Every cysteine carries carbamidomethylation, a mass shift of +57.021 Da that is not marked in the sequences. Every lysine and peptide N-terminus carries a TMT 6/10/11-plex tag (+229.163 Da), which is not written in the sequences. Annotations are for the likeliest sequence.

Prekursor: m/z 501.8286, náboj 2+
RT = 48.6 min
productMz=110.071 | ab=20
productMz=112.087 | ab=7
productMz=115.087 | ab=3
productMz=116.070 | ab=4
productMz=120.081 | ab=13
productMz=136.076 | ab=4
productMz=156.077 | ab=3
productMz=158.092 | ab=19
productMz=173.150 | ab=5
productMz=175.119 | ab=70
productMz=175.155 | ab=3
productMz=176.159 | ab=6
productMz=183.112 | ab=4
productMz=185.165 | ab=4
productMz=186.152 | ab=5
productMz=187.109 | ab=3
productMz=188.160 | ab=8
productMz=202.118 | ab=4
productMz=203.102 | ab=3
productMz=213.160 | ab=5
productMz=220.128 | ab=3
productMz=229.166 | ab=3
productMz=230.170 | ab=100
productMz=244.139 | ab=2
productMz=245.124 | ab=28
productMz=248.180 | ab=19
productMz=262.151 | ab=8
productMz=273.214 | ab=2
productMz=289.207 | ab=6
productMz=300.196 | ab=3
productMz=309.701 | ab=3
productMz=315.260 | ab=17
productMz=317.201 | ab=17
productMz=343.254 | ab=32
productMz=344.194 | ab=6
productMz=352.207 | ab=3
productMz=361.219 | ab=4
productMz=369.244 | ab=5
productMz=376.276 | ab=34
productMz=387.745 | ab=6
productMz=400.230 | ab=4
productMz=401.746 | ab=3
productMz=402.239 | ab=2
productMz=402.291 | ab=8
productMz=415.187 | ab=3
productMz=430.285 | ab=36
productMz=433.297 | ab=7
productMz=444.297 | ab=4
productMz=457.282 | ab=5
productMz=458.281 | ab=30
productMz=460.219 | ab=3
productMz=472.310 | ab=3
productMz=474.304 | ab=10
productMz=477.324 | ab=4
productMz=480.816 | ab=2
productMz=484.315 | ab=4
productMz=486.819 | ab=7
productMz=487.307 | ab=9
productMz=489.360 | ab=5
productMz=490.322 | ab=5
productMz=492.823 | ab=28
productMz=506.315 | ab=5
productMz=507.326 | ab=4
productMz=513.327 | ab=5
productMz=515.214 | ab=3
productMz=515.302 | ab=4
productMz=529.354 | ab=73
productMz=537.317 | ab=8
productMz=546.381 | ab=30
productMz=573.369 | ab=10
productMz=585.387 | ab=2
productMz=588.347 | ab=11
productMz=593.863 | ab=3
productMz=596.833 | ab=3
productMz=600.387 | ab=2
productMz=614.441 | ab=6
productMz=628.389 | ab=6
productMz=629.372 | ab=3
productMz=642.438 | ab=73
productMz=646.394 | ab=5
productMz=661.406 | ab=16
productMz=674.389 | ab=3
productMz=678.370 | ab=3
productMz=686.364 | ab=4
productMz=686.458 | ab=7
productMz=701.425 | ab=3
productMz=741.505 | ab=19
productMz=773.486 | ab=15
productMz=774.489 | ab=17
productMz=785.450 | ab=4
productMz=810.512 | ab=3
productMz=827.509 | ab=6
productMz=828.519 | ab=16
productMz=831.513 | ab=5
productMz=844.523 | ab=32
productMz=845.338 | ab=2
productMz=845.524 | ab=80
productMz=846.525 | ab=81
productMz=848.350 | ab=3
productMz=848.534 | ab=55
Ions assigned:
230.170: intact tag
642.438: b4
529.354: b3
175.119: y1
430.285: b2
492.823: parent-H2O 2+
245.124: y2-NH3
741.505: b5
158.092: y1-NH3
317.201: b1
474.304: y4
573.369: y5
402.291: a2
262.151: y2
686.458: y6
112.087: immonium R-NH3
344.194: y3-NH3
289.207: a1
614.441: a4
361.219: y3
244.139: y2-H2O
Likeliest peptide: SLVLVSR
Estimated probability: 0.99
Monoisotopic mass: 1001.6436 Da; Precursor error: -1.0 ppm; Bond coverage: 6 of 6; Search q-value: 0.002; Residues the ladder does not order: none

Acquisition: The study covers Homo sapiens and Mus musculus. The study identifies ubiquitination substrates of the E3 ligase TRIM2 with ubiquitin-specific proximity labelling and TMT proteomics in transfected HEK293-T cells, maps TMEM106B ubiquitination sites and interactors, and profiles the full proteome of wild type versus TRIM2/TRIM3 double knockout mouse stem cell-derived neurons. Conditions of this sample: method: TMT isobaric labelling, high pH reversed-phase fractionation, nanoLC-MS/MS DDA; fraction: fraction 3. Protein cleavage by trypsin. Fragmentation | HCD.